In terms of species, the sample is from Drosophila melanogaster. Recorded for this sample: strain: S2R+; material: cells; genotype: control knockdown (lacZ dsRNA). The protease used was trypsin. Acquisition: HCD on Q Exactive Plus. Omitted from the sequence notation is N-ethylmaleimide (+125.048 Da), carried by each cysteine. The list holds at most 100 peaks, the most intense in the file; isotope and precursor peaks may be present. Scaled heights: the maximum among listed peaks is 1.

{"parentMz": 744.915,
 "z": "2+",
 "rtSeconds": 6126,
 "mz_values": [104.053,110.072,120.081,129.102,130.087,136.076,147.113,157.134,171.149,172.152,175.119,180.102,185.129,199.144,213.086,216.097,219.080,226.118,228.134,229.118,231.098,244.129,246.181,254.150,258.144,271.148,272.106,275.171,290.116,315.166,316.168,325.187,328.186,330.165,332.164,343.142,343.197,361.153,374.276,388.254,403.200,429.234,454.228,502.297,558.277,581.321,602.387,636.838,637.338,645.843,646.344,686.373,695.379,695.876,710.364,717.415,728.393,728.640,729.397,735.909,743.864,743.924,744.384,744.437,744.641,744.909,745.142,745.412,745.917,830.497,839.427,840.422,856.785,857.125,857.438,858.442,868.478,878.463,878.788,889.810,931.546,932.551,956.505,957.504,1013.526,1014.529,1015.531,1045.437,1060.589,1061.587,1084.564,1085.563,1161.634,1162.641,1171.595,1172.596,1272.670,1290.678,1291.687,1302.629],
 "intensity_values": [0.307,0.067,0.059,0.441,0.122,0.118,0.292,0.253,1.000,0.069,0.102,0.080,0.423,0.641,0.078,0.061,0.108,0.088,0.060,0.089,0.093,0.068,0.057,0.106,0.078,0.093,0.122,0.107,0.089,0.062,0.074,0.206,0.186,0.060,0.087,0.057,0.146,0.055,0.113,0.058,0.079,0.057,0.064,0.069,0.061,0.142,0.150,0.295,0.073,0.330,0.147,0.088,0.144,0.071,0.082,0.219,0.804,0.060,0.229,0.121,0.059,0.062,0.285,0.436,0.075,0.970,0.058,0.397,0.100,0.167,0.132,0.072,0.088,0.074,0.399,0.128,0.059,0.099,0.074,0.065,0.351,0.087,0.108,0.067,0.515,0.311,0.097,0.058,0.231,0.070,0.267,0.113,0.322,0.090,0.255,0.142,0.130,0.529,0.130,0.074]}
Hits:
#1 VVETETIDLDKVK - good
Monoisotopic mass: 1487.8083 Da | Explained intensity: 51% | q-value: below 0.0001 | Observed mass: 1487.815 Da | Stretches of unproven order: L9-D10
Assigned peaks: y1-H2O (129.10); y1-NH3 (130.09); y1 (147.11); a2 (171.15); a2 iso1 (172.15); b2 (199.14); internal ET-H2O (213.09); internal VE (229.12); internal ET (231.10); internal DK (244.13); y2 (246.18); b3 (328.19); internal VET (330.17); internal DKV (343.20); y3 (374.28); b4 (429.23); b5 (558.28); y10²⁺ (581.32); y5 (602.39); y11-H2O²⁺ (636.84); y11-H2O²⁺ iso1 (637.34); y11²⁺ (645.84); y11²⁺ iso1 (646.34); y12-H2O²⁺ (686.37); y12²⁺ (695.38); y12²⁺ iso1 (695.88); y6 (717.42); parent-H2O²⁺ (735.91); parent²⁺ (744.91); parent²⁺ iso1 (745.41); parent²⁺ iso2 (745.92); y7 (830.50); y8 (931.55); y8 iso1 (932.55); y9 (1060.59); y9 iso1 (1061.59); y10 (1161.63); y10 iso1 (1162.64); y11-H2O (1272.67); y11 (1290.68); y11 iso1 (1291.69)
Probable co-eluting peptide: LAMSAGVEPENIQK (2+), giving b2 (185.13); y2 (275.17); b3 (316.17); y3 (388.25); b4 (403.20); y4 (502.30); y6 (728.39); y7 (857.44); y8 (956.51); y9 (1013.53); y10 (1084.56); y11 (1171.60); y12 (1302.63)